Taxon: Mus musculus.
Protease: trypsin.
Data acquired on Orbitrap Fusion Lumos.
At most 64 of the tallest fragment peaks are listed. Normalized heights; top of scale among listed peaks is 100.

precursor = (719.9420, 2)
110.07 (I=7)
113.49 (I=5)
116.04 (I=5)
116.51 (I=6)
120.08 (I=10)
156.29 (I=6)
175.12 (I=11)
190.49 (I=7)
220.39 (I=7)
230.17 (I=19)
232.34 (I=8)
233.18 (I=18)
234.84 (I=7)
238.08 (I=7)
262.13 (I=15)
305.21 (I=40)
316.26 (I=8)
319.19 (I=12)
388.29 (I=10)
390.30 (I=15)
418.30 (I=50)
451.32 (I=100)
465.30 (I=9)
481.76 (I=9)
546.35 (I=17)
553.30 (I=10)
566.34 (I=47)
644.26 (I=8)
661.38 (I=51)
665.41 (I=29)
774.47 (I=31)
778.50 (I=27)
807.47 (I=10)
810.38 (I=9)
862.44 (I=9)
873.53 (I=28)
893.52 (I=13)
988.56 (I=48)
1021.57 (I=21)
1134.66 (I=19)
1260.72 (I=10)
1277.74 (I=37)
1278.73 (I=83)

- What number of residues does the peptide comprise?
  Peptide length = 7 residues.

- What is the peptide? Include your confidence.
  (+304.21)-LQDLVDK(+304.21) (confidence 99%)

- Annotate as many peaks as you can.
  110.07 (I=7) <?>
113.49 (I=5) <?>
116.04 (I=5) <?>
116.51 (I=6) <?>
120.08 (I=10) <?>
156.29 (I=6) <?>
175.12 (I=11) <?>
190.49 (I=7) <?>
220.39 (I=7) <?>
230.17 (I=19) <?>
232.34 (I=8) <?>
233.18 (I=18) <?>
234.84 (I=7) <?>
238.08 (I=7) <?>
262.13 (I=15) <?>
305.21 (I=40) <intact tag>
316.26 (I=8) <?>
319.19 (I=12) <?>
388.29 (I=10) <?>
390.30 (I=15) <a1>
418.30 (I=50) <b1>
451.32 (I=100) <y1>
465.30 (I=9) <?>
481.76 (I=9) <?>
546.35 (I=17) <b2>
553.30 (I=10) <?>
566.34 (I=47) <y2>
644.26 (I=8) <?>
661.38 (I=51) <b3>
665.41 (I=29) <y3>
774.47 (I=31) <b4>
778.50 (I=27) <y4>
807.47 (I=10) <?>
810.38 (I=9) <?>
862.44 (I=9) <?>
873.53 (I=28) <b5>
893.52 (I=13) <y5>
988.56 (I=48) <b6>
1021.57 (I=21) <y6>
1134.66 (I=19) <?>
1260.72 (I=10) <?>
1277.74 (I=37) <?>
1278.73 (I=83) <?>

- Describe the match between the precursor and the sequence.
  Theoretical m/z = 719.9417, thus error = +0.4 ppm.

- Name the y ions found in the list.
  y1, y2, y3, y4, y5 and y6.